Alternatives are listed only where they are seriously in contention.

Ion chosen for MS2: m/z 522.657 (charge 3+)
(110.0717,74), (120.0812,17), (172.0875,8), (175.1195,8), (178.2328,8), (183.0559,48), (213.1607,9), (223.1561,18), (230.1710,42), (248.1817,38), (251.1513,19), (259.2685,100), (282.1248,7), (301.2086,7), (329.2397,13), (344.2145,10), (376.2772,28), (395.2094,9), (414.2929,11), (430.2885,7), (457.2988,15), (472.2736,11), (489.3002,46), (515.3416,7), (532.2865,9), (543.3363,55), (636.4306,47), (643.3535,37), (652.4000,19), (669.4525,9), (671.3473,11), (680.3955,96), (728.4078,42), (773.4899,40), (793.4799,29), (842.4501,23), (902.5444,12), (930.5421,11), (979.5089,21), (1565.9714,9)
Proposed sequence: (tmt)-ALEHIHLFK(tmt)
Estimated probability: 0.99
Molecular formula: C69[13C]8H122N16[15N]2O16 | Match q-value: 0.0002 | From protein: Cell shape-determining protein MreB (mreB, Q01465) | Protein's organism: Bacillus subtilis | Residues the ladder does not order: L7-F8
Peak assignments: [(110.0717, "imm(H)"), (120.0812, "imm(F)"), (223.1561, "HI-CO internal"), (230.1710, "intact tag"), (251.1513, "HI internal"), (301.2086, "b1"), (376.2772, "y1"), (414.2929, "b2"), (515.3416, "a3"), (543.3363, "b3"), (636.4306, "y3"), (652.4000, "a4"), (680.3955, "b4"), (773.4899, "y4"), (793.4799, "b5"), (902.5444, "a6"), (930.5421, "b6"), (1565.9714, "prec")]

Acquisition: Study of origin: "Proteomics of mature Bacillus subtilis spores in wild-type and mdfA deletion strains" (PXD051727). Taxon: Bacillus subtilis PY79. Sample details: strain: PY79; material: mature spores; extract: high pH reversed-phase peptide fraction; fraction: 7. Digestion: trypsin. For these measurements the instrument was Orbitrap Fusion.